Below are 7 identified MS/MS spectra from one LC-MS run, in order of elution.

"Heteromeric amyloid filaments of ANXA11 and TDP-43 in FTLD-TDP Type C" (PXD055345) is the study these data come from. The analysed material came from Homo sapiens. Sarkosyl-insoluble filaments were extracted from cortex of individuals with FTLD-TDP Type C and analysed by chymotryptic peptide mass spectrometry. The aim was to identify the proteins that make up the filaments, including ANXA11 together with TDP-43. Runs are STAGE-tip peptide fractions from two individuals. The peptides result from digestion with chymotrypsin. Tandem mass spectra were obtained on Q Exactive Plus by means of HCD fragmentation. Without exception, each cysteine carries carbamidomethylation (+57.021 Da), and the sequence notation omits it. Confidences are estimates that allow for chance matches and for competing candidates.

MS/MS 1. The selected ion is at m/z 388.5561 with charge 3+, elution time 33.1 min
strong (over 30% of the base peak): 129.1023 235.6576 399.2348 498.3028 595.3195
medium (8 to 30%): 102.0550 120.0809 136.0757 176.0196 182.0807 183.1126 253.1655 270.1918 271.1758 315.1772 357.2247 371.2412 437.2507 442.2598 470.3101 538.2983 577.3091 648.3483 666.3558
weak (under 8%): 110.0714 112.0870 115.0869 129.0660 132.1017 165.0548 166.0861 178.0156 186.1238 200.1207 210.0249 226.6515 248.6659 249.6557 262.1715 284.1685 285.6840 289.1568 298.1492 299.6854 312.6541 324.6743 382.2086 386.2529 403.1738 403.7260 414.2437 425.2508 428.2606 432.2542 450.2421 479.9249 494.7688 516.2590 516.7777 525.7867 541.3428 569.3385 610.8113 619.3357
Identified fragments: y1 (182.0807), y3 (437.2507), y4 (538.2983), y5 (595.3195), y6 (666.3558), y9(2+) (525.7867), b2 (270.1918), b3 (399.2348), b3(2+) (200.1207), b4 (498.3028), b4(2+) (249.6557), b5 (569.3385), b8(2+) (442.2598), y5-H2O (577.3091), y5-H2O(2+) (289.1568), y6-H2O (648.3483), y6-H2O(2+) (324.6743), y9-H2O(2+) (516.7777), b2-NH3 (253.1655), b3-NH3 (382.2086), a3 (371.2412), a4 (470.3101), a5 (541.3428), internal AG (129.0660), internal GTR (315.1772), internal TRV (357.2247), internal GTRV (414.2437), imm. E (102.0550), imm. R-NH3 (112.0870), imm. Y (136.0757)
Suggested sequence: LREVAGTRVY - 99%
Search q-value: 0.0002; Taxon: Homo sapiens

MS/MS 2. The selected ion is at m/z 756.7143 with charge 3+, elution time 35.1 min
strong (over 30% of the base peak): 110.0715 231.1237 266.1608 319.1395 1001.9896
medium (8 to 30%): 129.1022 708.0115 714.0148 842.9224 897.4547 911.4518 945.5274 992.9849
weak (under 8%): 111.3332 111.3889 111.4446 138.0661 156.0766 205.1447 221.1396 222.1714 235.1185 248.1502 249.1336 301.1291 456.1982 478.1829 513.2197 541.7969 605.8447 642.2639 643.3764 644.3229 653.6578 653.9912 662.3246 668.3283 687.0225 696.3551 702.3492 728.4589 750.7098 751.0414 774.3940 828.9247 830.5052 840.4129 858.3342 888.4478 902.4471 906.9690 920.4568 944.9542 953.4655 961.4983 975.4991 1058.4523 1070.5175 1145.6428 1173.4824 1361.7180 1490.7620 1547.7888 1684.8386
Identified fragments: y2 (319.1395), y3 (456.1982), y4 (513.2197), y5 (642.2639), y7 (858.3342), y9 (1058.4523), y10 (1173.4824), y16(2+) (953.4655), y17(2+) (1001.9896), y17(3+) (668.3283), y18(2+) (1070.5175), y18(3+) (714.0148), b2 (266.1608), b10(2+) (605.8447), b16(2+) (906.9690), b17(2+) (975.4991), y2-H2O (301.1291), y16-NH3(2+) (944.9542), y17-H2O(2+) (992.9849), b2-H2O (248.1502), b2-NH3 (249.1336), p-H2O(3+) (750.7098), p-NH3(3+) (751.0414), internal HP (235.1185), imm. H (110.0715)
Suggested sequence: KHPNIVRLHDSISEEGHHY - 99%
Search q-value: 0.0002; Taxon: Homo sapiens

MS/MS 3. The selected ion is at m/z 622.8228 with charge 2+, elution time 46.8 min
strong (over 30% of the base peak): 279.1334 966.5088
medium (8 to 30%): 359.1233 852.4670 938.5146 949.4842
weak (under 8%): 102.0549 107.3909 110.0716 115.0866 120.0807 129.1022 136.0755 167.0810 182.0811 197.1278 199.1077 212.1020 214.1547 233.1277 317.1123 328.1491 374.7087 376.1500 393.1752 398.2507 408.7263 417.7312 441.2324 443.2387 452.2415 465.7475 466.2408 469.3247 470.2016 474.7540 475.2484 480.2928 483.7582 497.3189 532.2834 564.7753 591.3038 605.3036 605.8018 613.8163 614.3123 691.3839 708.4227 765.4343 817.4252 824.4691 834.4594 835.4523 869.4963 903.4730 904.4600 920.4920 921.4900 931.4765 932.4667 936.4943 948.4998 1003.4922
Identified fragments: y1 (182.0811), y2 (279.1334), y3 (393.1752), y9 (1003.4922), b3 (398.2507), b4 (497.3189), b7 (765.4343), b8 (852.4670), b9 (966.5088), b9(2+) (483.7582), b10(2+) (532.2834), y3-NH3 (376.1500), b4-NH3 (480.2928), b6-NH3 (691.3839), b7-NH3(2+) (374.7087), b8-H2O (834.4594), b8-H2O(2+) (417.7312), b9-H2O (948.4998), b9-NH3 (949.4842), b9-H2O(2+) (474.7540), b9-NH3(2+) (475.2484), a2 (214.1547), a4 (469.3247), a8 (824.4691), a9 (938.5146), p-H2O(2+) (613.8163), p-NH3(2+) (614.3123), internal VP (197.1278), internal PN (212.1020), internal PNGSN (470.2016), imm. Y (136.0755)
Suggested sequence: QIRVPNGSNPY - 99%
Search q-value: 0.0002; Taxon: Homo sapiens

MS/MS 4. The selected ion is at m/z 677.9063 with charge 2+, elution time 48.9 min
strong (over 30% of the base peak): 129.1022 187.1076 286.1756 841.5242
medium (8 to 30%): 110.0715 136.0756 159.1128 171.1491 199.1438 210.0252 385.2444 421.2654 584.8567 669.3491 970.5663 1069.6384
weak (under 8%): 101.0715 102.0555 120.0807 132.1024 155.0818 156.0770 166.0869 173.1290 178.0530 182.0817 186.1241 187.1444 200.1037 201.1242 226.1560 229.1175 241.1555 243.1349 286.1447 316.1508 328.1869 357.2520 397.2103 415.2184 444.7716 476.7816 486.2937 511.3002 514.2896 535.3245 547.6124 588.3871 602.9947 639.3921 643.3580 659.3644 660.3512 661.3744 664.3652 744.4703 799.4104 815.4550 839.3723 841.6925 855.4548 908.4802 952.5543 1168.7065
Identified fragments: y1 (132.1024), y5 (588.3871), y7 (744.4703), y8 (841.5242), y8(2+) (421.2654), y9 (970.5663), y10 (1069.6384), y10(2+) (535.3245), y11 (1168.7065), y11(2+) (584.8567), b2 (187.1076), b3 (286.1756), b4 (385.2444), b5 (514.2896), y9-H2O (952.5543), y9-H2O(2+) (476.7816), a2 (159.1128), a4 (357.2520), a5 (486.2937), internal PG (155.0818), internal VV-CO (171.1491), internal VT-CO (173.1290), internal VV (199.1438), internal VT (201.1242), internal VE (229.1175), internal VVE (328.1869), internal PGVTR (511.3002), internal PGVTRK (639.3921), imm. E (102.0555)
Suggested sequence: SVVVEPGVTRKAL - 99%
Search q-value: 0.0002; Taxon: Homo sapiens

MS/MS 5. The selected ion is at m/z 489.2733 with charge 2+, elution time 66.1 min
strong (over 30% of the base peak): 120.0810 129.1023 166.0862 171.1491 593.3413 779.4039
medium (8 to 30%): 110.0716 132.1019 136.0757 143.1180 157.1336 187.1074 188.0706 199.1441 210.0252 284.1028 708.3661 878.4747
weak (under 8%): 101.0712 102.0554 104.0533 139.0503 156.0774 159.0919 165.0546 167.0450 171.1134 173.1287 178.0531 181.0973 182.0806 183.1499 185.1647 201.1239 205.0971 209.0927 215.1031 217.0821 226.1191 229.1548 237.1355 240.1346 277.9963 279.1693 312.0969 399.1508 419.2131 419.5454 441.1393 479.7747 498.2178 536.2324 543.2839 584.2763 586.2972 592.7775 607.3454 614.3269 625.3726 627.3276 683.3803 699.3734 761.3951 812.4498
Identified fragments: y1 (166.0862), y2 (279.1693), y5 (593.3413), y6 (708.3661), y7 (779.4039), y8 (878.4747), b2 (199.1441), b7 (699.3734), y7-H2O (761.3951), a2 (171.1491), internal VA-CO (143.1180), internal VA (171.1134), internal DT (217.0821), imm. F (120.0810)
Suggested sequence: VVADTRGLF - 99%
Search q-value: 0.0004; Taxon: Homo sapiens

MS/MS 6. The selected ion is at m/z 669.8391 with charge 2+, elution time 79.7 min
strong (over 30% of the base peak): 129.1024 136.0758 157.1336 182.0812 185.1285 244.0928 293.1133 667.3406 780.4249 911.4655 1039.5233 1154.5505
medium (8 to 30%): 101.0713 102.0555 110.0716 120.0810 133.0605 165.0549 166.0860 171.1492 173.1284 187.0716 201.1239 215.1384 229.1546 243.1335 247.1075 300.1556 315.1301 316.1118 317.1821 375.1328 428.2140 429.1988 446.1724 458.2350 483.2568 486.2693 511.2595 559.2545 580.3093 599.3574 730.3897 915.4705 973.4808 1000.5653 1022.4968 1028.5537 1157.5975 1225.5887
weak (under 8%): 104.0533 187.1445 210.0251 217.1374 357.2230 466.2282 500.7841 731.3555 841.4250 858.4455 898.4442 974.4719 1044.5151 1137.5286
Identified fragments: y1 (182.0812), y4 (580.3093), y5 (667.3406), y6 (780.4249), y7 (911.4655), y8 (1039.5233), y9 (1154.5505), y10 (1225.5887), b2 (185.1285), b3 (300.1556), b4 (428.2140), b5 (559.2545), b8 (915.4705), b8(2+) (458.2350), b9 (1028.5537), b10 (1157.5975), y2-H2O (293.1133), y8-NH3 (1022.4968), y8-H2O(2+) (511.2595), y9-NH3 (1137.5286), b8-NH3 (898.4442), a2 (157.1336), a9 (1000.5653), internal IS-CO (173.1284), internal AD (187.0716), internal IS (201.1239), internal IE-CO (215.1384), internal IE (243.1335), internal DQ (244.0928), internal ADQ (315.1301), internal ISR (357.2230), internal DQM (375.1328), internal ADQM (446.1724), internal SRIE (486.2693), imm. Q (101.0713), imm. E (102.0555), imm. M (104.0533), imm. Y (136.0758)
Suggested sequence: LADQMISRIEY - 99%
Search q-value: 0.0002

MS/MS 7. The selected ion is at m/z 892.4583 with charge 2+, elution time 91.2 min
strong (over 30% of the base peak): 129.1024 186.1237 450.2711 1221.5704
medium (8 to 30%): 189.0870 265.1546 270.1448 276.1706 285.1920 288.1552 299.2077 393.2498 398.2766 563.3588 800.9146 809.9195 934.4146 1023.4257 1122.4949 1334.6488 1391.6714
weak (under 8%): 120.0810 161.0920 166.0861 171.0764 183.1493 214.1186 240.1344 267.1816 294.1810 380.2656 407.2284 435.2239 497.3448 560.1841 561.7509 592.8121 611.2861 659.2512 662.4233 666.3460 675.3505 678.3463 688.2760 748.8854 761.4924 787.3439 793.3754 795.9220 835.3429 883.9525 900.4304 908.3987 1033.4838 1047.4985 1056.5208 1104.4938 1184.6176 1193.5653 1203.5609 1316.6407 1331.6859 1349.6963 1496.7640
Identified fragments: y1 (166.0861), y2 (265.1546), y3 (393.2498), y4 (450.2711), y5 (563.3588), y6 (662.4233), y7 (761.4924), y12 (1349.6963), y12(2+) (675.3505), y13 (1496.7640), y13(2+) (748.8854), b2 (189.0870), b3 (288.1552), b4 (435.2239), b6 (678.3463), b7 (793.3754), b8 (908.3987), b9 (1023.4257), b10 (1122.4949), b10(2+) (561.7509), b11 (1221.5704), b11(2+) (611.2861), b12 (1334.6488), b13 (1391.6714), b15(2+) (809.9195), y12-H2O (1331.6859), y12-H2O(2+) (666.3460), b2-H2O (171.0764), b3-H2O (270.1448), b10-H2O (1104.4938), b11-H2O (1203.5609), b12-H2O (1316.6407), b15-H2O(2+) (800.9146), a2 (161.0920), a4 (407.2284), a11 (1193.5653), p-NH3(2+) (883.9525), internal GK (186.1237), internal FK (276.1706), internal GKV (285.1920), internal IGK (299.2077), internal VIGK (398.2766), imm. F (120.0810)
Suggested sequence: STVFKDDDDVVIGKVF - 99%
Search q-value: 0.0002; Taxon: Homo sapiens